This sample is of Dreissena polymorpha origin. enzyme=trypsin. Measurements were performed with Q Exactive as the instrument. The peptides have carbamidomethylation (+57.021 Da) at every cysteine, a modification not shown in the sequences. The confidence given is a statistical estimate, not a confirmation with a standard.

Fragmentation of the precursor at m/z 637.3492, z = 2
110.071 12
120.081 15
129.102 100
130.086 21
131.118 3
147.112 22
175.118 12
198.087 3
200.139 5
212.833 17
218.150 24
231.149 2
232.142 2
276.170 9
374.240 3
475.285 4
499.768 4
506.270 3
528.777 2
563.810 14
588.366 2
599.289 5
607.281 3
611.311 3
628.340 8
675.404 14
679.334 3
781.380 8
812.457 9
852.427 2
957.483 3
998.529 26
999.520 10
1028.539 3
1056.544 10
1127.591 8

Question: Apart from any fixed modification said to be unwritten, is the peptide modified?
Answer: Negative.

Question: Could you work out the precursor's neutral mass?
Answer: First m/z − 1.00728, then × 2: 1272.684 Da.

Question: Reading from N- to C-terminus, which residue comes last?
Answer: Lysine (K)

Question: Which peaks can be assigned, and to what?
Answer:
y1 +K 147.112
y2 +A 218.150
y4 +GV 374.240
y5 +T 475.285
y6 +L 588.366
y7 +S 675.404
y8 +H 812.457
y10 +GE 998.529
y10++ 499.768
y11++ +K 563.810
b2 +FK 276.170
b5 +GEH 599.289
b9 957.483
b10 +V 1056.544
b10++ 528.777
b11 +A 1127.591
y1-H2O 129.102
y1-NH3 130.086
y2-H2O 200.139
p-H2O++ 628.340
imm. H 110.071
imm. F 120.081

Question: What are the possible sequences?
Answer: FKGEHSLTGVAK, very high